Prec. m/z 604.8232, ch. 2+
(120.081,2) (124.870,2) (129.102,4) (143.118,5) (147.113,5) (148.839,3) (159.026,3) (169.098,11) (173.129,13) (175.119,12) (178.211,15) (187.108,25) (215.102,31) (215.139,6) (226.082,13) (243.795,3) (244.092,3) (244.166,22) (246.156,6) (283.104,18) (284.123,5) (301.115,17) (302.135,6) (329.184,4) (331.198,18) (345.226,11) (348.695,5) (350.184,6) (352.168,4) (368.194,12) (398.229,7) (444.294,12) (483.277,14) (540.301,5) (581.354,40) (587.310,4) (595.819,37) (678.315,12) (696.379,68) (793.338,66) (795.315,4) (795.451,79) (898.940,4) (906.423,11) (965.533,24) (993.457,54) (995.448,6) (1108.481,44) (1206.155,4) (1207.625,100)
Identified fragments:
ion	m/z
y1	175.119
y2	246.156
y3	345.226
y4	444.294
y5	581.354
y6	696.379
y6++	348.695
y7	795.451
y7++	398.229
y9++	483.277
y10++	540.301
b2	244.092
b3	301.115
b2-H2O	226.082
b3-H2O	283.104
prec-H2O++	595.819
Peptide matches:
1. ENGIVDHVVAR (prob. 0.99)
Formula: C51H85N17O17 | Precursor error: +0.8 ppm | Backbone bonds with an ion: 10 of 10 | From protein: PIN2/TERF1-interacting telomerase inhibitor 1-like (LOC113499369, A0A7E5W5Y4) | Position in protein: 50-60 | Order not shown by the fragments: none

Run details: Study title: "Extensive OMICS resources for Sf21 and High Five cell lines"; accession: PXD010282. The study covers Spodoptera frugiperda and Trichoplusia ni. Sample details: strain: High Five; material: cells; extract: tryptic peptides, high pH reversed-phase prefractionated; method: MaxQuant Andromeda peak list, HCD FTMS. The sample was digested using trypsin. The software merged each recognised isotope cluster into one peak at charge 1.